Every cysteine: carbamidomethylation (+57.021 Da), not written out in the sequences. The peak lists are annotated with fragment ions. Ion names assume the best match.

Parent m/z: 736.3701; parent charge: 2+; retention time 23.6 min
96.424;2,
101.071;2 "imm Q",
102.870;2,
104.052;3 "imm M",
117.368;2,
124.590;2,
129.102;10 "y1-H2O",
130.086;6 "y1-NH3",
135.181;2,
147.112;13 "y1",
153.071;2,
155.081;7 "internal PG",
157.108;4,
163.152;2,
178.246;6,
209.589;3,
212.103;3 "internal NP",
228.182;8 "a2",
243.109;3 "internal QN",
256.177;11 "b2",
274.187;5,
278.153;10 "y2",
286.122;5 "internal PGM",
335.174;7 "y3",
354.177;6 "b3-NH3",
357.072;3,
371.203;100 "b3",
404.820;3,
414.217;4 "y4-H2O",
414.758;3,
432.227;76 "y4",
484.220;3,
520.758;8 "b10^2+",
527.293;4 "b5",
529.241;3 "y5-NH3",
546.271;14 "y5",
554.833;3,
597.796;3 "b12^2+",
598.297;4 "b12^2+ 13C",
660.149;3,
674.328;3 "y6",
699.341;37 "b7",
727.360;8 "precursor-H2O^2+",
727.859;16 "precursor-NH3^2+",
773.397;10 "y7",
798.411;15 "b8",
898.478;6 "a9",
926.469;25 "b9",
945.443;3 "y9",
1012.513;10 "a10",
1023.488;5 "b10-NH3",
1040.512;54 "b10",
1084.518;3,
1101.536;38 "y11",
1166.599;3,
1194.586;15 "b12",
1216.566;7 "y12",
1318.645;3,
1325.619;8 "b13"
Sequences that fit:
1. RVN(deam)GVGDVQNPGMK - near certain
Calculated monoisotopic mass: 1470.7249 Da; Mass error: +0.5 ppm; Matched intensity: 91%; Cleavages seen: 10 of 13; From protein: Hydrophobe/amphiphile efflux-1 family RND transporter (CTM53_02850, A0AAJ3RR09); Position in protein: 169-182; Organism: Prevotella intermedia; Precursor neutral mass: 1470.726 Da; Order not fixed by the main ion series: R1-V2, G4-V5, G6-D7

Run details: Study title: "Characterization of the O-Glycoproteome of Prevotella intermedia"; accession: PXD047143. Derived from Prevotella intermedia ATCC 25611 = DSM 20706. Sample conditions: strain: ATCC 25611. Enzyme used for proteolysis: trypsin. The data come from Orbitrap Fusion Lumos.